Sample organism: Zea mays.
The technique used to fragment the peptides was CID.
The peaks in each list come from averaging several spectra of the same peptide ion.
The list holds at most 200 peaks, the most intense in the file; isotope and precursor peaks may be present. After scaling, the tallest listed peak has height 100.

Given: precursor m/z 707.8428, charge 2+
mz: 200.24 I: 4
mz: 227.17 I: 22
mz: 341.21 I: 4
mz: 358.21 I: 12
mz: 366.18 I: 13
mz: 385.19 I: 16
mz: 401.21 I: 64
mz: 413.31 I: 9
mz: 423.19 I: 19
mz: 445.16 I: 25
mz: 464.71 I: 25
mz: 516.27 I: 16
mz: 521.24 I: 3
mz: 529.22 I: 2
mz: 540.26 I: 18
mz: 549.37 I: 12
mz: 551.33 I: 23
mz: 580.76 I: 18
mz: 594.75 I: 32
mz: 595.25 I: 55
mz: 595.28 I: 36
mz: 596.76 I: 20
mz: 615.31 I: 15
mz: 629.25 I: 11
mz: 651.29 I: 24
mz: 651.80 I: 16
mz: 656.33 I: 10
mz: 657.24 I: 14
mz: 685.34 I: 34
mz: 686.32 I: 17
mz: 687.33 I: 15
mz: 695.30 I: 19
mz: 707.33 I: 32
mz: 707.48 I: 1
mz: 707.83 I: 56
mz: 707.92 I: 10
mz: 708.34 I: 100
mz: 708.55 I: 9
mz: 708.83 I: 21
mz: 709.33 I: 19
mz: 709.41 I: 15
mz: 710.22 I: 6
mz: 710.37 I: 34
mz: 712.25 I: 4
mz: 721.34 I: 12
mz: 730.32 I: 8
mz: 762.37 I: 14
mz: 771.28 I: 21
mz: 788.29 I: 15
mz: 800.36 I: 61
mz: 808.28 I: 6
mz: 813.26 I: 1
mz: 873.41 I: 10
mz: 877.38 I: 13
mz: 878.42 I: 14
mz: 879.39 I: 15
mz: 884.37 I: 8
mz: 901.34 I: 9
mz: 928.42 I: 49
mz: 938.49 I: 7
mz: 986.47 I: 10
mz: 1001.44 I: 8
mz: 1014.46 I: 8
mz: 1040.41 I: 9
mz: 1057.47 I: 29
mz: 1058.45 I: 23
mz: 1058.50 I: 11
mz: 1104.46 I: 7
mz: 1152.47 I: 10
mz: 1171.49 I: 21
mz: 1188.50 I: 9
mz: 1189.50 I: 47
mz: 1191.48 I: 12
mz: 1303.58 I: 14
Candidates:
  ILMEQDFHPER - firm
Monoisotopic mass: 1413.6711 Da
Stretches of unproven order: P9-R11
What each peak is:
y3	401.21
y6	800.36
parent^2	707.83
y7	928.42
y5	685.34
y9^2	594.75
y8	1057.47
y7^2	464.71
y10^2	651.29
b2	227.17
y9-17	1171.49
y10^2 isotope	651.80
b5	615.31
b7	877.38
b3	358.21
a8	986.47
y9	1188.50
y8-17	1040.41
b8	1014.46
b6	730.32
y4-17	521.24
y8^2	529.22